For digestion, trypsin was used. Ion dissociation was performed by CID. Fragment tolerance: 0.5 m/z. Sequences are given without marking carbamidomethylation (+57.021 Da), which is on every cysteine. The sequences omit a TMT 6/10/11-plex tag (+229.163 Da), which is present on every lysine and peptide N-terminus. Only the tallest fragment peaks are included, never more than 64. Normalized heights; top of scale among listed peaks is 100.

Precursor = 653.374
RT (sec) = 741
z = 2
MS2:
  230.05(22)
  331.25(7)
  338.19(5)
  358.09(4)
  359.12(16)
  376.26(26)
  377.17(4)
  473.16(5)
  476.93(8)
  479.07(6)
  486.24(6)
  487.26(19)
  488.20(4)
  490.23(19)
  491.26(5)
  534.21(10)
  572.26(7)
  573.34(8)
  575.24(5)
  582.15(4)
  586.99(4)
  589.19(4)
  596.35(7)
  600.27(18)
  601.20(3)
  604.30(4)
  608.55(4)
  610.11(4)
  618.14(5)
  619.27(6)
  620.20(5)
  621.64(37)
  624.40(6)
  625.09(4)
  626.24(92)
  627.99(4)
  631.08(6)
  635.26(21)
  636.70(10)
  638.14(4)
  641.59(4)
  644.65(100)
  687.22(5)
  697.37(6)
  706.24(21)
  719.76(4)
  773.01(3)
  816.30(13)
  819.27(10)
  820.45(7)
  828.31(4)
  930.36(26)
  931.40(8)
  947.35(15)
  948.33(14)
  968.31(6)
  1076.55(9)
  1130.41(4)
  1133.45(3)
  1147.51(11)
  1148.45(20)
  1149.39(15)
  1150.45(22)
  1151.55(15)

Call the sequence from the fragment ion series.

The neutral mass is 1304.733 Da for the 2+ precursor at m/z 653.374.

y series, C-terminal end first, starting from the mass of water plus a proton (19.018):
y1 376.26: +357.24 = K(+229.16)
y2 490.23: +113.97 = N
y3 619.27: +129.04 = E
y4 706.24: +86.97 = S
y5 819.27: +113.03 = L/I
y6 947.35: +128.08 = Q
From: last y ion; to: whole peptide (MH+); difference: 358.39 = E with the terminal +229.16

b series read N-terminus first; origin at a proton (1.007):
b1 359.12: +358.11 = E with the terminal +229.16
b2 487.26: +128.14 = Q
b3 600.27: +113.01 = L/I
b4 687.22: +86.95 = S
b5 816.30: +129.08 = E
b6 930.36: +114.06 = N
Delta (MH+ - H2O - last b): 357.37 = K(+229.16)

Result: EQISENK, 1304.734 Da (calculated). The masses do not tell L from I, so that choice is not read from the ladders.

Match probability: 0.98
Assignments: 331.25 = a1, 358.09 = y1-H2O, 359.12 = b1, 376.26 = y1, 377.17 = y1 13C, 473.16 = y2-NH3, 487.26 = b2, 488.20 = b2 13C, 490.23 = y2, 491.26 = y2 13C, 572.26 = a3, 582.15 = b3-H2O, 600.27 = b3, 619.27 = y3, 644.65 = precursor-H2O 2+, 687.22 = b4, 706.24 = y4, 816.30 = b5, 819.27 = y5, 930.36 = b6, 931.40 = b6 13C, 947.35 = y6